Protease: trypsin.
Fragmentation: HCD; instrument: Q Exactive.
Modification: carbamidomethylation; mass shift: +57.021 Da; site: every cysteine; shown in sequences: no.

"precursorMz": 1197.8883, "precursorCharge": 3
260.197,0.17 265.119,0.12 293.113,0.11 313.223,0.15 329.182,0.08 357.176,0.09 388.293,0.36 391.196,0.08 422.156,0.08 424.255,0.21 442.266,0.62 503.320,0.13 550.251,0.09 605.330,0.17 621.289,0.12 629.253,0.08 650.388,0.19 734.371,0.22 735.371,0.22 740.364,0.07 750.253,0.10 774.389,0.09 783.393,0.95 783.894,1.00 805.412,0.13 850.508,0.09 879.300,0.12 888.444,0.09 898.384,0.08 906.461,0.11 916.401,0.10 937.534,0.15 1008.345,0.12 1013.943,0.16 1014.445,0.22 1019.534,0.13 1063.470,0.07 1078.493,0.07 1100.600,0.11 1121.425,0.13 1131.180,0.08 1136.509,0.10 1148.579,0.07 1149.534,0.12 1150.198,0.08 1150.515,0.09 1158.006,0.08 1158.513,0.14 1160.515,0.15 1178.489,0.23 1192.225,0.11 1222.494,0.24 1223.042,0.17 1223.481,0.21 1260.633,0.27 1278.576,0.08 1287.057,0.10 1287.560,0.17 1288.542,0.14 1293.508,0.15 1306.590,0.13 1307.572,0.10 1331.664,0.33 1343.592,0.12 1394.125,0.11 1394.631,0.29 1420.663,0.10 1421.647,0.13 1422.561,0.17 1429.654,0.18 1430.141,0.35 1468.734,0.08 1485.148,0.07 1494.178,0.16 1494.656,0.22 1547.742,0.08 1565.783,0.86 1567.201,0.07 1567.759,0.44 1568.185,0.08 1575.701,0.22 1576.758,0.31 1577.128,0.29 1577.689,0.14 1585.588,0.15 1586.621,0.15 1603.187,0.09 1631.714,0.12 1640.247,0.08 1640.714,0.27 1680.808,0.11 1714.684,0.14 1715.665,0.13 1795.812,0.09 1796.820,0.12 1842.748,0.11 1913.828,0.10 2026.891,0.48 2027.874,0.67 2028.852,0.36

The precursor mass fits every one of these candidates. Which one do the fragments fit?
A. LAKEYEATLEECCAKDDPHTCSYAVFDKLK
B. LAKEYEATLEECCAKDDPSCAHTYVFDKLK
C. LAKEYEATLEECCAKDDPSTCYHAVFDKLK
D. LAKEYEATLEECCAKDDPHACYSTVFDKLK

Which one? D, LAKEYEATLEECCAKDDPHACYSTVFDKLK. b and y ions that find a matching peak: 29 for A, 28 for B, 28 for C and 33 for D.

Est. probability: 0.99
Explained peaks:
  260.20 y2 +LK
  388.29 y3 +K
  503.32 y4 +D
  650.39 y5 +F
  850.51 y7 +TV
  937.53 y8 +S
  1100.60 y9 +Y
  1260.63 y10 +C
  1331.66 y11 +A
  1468.73 y12 +H
  1565.78 y13 +P
  783.39 y13++
  1680.81 y14 +D
  1795.81 y15 +D
  1158.01 y19++
  1287.06 y21++ +EE
  1343.59 y22++ +L
  1394.13 y23++ +T
  1429.65 y24++ +A
  1494.18 y25++ +E
  1575.70 y26++ +Y
  1640.25 y27++ +E
  1136.51 y28+++ +K
  313.22 b3 +LAK
  442.27 b4 +E
  605.33 b5 +Y
  734.37 b6 +E
  805.41 b7 +A
  906.46 b8 +T
  1019.53 b9 +L
  1148.58 b10 +E
  1796.82 b15
  2026.89 b17 +DD
  1013.94 b17++
  774.39 y13-H2O++
  1420.66 y24-H2O++
  1485.15 y25-H2O++
  1567.20 y26-NH3++
  1631.71 y27-NH3++
  424.26 b4-H2O
  888.44 b8-H2O
  1192.23 parent-NH3+++
  265.12 internal EY-CO
  293.11 internal EY
  329.18 internal AKE
  391.20 internal FDK
  422.16 internal EYE
  550.25 internal KEYE
  629.25 internal PHACY
  783.89 y13++ isotope
  1014.45 b17++ isotope
  1158.51 y19++ isotope
  1287.56 y21++ isotope
  1394.63 y23++ isotope